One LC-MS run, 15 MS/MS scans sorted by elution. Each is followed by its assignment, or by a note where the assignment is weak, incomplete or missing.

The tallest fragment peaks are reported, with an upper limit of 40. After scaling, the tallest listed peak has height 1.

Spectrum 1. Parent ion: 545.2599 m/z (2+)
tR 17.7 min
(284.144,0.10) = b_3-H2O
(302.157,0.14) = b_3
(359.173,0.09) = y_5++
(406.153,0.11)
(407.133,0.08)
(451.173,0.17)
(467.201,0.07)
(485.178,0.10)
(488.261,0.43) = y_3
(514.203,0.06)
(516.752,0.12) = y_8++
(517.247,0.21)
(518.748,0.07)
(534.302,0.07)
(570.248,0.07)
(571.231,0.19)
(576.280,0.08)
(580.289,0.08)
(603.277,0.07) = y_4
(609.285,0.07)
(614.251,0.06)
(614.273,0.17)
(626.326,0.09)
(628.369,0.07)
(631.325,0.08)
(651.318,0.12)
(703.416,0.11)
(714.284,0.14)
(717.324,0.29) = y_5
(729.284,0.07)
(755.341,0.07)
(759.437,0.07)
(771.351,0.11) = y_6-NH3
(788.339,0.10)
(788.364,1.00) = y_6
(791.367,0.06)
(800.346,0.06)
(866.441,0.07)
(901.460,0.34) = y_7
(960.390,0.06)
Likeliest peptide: GMIANDH(cam)FK (0.65); else GMIANDHFK(cam) (0.05)
These differ only in where the modification sits.

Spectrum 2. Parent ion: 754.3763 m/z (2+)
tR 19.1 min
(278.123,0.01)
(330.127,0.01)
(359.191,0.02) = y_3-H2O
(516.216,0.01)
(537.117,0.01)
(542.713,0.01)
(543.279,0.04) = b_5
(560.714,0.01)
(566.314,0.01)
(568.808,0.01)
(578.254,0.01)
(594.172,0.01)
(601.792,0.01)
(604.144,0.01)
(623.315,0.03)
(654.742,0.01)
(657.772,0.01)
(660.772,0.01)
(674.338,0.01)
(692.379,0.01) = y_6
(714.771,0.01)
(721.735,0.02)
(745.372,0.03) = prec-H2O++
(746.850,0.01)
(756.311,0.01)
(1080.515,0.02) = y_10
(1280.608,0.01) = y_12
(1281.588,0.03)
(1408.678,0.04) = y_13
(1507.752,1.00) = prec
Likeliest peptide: VKAEDGSETTLETK (0.90)
Calculated mass: 1506.7413 Da; Cleavages seen: 5 of 13; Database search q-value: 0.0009; Cleavage: one end was not made by the enzyme

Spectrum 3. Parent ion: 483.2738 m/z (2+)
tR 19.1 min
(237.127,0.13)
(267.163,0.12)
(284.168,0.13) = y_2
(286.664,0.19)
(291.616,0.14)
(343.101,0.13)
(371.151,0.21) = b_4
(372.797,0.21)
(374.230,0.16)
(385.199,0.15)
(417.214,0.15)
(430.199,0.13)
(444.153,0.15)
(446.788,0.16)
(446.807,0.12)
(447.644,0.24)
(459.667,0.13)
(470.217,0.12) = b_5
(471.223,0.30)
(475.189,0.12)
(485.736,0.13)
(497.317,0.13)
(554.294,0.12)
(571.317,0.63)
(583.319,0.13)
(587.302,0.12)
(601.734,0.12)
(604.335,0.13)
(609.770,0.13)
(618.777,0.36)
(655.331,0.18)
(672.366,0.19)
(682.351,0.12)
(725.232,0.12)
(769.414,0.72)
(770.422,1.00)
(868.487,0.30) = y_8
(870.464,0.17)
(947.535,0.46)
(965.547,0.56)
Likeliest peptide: PGTDVLVHK (0.80)

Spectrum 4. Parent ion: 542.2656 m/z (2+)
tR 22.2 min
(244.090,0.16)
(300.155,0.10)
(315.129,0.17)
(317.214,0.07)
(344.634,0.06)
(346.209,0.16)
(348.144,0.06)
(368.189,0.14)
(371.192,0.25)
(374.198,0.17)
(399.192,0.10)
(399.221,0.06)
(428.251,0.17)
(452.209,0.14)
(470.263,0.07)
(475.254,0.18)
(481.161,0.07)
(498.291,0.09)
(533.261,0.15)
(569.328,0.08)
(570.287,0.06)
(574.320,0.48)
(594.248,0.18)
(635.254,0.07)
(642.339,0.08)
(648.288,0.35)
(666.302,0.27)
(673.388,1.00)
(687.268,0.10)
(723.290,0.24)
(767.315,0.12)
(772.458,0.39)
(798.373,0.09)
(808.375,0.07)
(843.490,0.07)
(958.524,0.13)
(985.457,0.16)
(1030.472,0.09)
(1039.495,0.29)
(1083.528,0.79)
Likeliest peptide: no peptide assigned

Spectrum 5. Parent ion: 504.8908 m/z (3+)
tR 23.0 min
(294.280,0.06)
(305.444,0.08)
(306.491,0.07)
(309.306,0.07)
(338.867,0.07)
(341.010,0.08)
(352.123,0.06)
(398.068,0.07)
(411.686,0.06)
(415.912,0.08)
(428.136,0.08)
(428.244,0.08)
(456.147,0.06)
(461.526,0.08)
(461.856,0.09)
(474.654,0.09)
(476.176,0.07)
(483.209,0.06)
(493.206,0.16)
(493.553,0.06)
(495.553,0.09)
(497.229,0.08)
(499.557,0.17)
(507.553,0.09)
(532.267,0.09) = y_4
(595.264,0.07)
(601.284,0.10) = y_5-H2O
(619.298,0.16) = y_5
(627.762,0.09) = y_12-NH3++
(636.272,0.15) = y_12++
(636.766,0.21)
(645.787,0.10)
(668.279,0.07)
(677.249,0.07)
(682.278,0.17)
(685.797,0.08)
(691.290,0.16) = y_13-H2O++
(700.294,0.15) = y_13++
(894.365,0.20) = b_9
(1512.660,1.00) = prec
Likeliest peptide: IQANGGLSDSDIER with a calcium ion in place of two protons (+37.947 Da) (unlocalised) (0.40)

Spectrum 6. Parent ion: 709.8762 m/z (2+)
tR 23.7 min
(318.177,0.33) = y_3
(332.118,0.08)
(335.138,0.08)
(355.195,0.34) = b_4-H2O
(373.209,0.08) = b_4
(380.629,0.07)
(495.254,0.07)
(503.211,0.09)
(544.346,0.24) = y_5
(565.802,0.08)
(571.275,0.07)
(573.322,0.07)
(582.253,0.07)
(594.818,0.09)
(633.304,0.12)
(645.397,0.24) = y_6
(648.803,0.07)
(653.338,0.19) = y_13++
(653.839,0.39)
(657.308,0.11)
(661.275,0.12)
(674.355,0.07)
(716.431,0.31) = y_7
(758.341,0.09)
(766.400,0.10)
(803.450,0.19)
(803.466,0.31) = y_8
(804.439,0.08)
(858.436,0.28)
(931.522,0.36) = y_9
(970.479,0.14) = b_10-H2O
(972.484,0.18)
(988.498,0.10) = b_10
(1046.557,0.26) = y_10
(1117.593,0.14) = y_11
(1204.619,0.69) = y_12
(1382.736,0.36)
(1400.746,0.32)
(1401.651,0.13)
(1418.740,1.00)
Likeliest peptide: ITSADQSATLIGNK (0.99)
Calculated mass: 1417.7413 Da; Cleavages seen: 11 of 13; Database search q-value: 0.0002

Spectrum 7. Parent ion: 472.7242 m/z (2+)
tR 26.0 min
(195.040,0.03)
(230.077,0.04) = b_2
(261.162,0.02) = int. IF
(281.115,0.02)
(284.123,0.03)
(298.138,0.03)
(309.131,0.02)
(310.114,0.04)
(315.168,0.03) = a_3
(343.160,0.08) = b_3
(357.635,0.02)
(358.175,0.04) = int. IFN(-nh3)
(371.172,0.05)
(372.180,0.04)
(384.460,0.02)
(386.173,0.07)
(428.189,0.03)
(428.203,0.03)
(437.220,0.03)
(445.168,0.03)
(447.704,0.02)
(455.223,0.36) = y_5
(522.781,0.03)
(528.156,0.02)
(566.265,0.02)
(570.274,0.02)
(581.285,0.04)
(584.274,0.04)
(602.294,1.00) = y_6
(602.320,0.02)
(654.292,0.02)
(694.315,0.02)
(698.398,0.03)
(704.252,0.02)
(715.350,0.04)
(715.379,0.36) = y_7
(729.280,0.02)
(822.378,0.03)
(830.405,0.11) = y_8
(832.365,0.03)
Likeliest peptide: NDIFN(-nh3)GPGK (0.55)

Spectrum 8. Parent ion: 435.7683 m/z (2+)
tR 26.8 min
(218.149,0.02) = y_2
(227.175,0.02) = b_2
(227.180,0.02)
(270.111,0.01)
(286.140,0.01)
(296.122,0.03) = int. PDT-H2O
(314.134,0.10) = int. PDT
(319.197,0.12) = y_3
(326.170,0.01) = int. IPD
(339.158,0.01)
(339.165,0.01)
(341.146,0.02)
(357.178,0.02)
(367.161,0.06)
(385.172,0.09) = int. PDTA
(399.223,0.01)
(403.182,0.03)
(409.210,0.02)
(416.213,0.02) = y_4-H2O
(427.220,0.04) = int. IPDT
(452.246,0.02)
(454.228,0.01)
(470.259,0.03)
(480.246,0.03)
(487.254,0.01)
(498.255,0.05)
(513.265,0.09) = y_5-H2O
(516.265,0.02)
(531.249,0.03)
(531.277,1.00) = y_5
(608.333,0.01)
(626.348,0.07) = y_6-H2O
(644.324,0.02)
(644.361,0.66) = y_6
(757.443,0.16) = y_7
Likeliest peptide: IIIPDTAK (0.99)
Calculated mass: 869.5222 Da; Cleavages seen: 5 of 7; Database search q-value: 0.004; Cleavage: one end was not made by the enzyme

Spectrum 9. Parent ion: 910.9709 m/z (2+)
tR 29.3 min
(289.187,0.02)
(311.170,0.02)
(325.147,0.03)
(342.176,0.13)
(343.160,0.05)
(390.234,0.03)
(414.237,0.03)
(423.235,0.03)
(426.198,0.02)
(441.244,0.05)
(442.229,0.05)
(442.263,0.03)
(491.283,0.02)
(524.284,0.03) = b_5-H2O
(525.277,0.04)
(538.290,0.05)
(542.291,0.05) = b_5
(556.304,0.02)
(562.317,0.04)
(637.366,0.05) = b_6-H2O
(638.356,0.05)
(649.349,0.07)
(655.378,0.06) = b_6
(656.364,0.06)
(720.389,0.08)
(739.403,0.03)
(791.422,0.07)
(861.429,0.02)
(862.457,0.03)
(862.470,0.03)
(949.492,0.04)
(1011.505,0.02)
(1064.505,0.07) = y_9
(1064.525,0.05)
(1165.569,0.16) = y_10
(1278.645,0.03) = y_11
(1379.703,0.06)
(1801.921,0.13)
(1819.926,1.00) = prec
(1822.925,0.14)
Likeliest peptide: TPIVMLTANVFEDDVR as its M+1 isotope (0.60)

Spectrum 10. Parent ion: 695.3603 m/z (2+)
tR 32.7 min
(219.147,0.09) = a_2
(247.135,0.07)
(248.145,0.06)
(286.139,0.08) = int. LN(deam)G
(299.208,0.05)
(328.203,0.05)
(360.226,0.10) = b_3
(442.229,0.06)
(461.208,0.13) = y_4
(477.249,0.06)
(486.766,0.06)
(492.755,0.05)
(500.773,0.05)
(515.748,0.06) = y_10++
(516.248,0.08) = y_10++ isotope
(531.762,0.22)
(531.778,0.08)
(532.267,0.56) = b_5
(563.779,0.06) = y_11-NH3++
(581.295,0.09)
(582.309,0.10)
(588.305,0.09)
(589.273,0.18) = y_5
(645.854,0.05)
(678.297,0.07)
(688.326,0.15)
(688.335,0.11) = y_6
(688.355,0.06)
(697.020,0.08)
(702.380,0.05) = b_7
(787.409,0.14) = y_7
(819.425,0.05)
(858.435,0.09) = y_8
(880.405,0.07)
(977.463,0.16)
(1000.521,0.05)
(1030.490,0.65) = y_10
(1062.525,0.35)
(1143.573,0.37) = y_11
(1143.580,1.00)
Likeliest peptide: FVLN(deam)GAVVQNGDR (0.95)
Calculated mass: 1388.7048 Da; Cleavages seen: 7 of 12; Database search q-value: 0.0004

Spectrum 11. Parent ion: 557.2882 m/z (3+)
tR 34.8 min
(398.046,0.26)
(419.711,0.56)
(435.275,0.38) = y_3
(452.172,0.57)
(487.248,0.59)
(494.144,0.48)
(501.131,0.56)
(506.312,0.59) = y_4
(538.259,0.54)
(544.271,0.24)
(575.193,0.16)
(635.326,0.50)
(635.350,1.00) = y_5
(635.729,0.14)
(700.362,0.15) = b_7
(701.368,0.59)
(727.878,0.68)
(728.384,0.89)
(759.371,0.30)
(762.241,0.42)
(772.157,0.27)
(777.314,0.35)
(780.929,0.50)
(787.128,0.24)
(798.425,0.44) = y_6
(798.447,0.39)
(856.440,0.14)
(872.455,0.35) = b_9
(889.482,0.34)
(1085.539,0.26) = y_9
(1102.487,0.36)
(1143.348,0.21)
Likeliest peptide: AKGQISDATYEAFLR (0.90)
Calculated mass: 1668.8471 Da; Cleavages seen: 6 of 14; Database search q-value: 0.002; Cleavage: one end was not made by the enzyme

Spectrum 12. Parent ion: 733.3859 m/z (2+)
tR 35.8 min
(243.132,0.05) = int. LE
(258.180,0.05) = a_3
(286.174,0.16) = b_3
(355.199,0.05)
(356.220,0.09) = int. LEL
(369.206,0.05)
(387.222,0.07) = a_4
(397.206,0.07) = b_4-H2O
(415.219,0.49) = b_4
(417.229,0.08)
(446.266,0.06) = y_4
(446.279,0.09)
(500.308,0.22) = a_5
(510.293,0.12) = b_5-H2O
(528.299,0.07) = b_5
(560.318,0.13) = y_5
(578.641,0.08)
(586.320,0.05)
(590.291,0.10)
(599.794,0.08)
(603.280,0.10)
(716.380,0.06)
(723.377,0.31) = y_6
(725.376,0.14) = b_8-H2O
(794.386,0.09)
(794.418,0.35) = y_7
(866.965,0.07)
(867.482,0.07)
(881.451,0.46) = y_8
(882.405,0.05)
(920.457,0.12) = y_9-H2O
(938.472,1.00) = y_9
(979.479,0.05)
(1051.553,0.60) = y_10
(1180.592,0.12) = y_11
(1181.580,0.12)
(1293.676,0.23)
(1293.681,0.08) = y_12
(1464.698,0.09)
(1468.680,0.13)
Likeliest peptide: TALELGSAYNSALR (0.99)
Calculated mass: 1464.7573 Da; Cleavages seen: 9 of 13; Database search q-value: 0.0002; Cleavage: one end was not made by the enzyme

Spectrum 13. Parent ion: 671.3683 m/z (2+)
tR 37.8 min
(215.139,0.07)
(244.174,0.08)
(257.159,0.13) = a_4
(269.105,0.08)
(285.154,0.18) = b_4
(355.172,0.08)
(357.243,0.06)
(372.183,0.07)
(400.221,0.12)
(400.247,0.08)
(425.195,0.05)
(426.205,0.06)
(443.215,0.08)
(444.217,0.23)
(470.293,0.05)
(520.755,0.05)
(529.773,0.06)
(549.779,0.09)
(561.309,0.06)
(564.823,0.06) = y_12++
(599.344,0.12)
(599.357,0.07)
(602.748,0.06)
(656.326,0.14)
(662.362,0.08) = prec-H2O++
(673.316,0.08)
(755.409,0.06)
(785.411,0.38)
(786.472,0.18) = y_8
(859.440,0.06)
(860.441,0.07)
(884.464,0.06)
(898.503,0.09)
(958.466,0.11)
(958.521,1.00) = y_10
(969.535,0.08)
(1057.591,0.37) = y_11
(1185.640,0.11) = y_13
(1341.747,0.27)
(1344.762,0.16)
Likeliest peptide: GVGAVN(deam)GLLGEAVGK (0.65)

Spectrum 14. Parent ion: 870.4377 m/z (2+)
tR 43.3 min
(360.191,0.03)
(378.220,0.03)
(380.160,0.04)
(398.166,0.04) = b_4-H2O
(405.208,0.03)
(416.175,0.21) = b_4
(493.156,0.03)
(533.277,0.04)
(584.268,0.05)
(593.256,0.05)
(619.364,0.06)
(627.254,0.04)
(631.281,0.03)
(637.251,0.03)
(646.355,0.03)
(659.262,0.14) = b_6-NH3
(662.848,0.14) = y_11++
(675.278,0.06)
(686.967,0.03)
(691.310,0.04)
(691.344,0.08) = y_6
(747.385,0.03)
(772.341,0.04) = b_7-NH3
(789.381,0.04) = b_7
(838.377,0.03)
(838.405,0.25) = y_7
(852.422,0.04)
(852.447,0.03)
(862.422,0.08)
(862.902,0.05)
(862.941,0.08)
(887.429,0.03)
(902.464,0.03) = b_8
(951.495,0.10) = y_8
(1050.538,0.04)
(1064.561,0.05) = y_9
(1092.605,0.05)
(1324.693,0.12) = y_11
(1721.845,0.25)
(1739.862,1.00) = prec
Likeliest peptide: QTGEPYLIFSDTVNR (0.90)
Calculated mass: 1738.8526 Da; Cleavages seen: 5 of 14; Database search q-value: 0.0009; Cleavage: one end was not made by the enzyme

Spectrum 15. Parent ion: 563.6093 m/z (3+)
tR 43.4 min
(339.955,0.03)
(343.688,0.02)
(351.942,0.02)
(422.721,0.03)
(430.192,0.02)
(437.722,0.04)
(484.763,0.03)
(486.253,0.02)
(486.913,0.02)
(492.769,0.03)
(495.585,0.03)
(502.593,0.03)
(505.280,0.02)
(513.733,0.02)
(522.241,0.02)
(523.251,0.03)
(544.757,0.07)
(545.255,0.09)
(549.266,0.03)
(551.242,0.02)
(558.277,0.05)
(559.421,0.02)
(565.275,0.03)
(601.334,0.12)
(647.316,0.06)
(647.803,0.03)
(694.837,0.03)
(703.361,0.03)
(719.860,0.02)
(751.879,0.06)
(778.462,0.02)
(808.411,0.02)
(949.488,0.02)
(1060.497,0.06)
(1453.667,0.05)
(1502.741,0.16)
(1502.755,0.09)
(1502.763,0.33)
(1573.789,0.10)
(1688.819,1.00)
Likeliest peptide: no confident match

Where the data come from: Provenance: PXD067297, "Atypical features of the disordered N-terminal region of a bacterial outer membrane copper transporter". The analysed material came from Caulobacter vibrioides NA1000. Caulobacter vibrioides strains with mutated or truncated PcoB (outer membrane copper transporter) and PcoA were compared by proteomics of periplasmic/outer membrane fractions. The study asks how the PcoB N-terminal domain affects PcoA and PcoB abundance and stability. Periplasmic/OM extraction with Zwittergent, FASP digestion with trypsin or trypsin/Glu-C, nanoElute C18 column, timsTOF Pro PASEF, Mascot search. Conditions of this sample: strain: NA1000; medium: PYE. The proteins underwent trypsin digestion. The instrument in this experiment was timsTOF Pro.